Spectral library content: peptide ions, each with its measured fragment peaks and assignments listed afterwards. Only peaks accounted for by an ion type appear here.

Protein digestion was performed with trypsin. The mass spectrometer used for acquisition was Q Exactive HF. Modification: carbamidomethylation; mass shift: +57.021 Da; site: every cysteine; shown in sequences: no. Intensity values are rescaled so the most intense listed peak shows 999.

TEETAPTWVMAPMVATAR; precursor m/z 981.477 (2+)
175.12 66 y1
213.09 39 b2-H2O
231.10 145 b2
342.13 35 b3-H2O
360.14 98 b3
443.18 44 b4-H2O
514.21 114 b5-H2O
532.22 42 b5
715.87 16 y13++
745.40 330 y7
816.44 207 y8
947.48 448 y9
1046.55 268 y10
1232.63 138 y11
1333.66 38 y12
1430.72 999 y13
1501.76 16 y14
Conf.: confident, 99%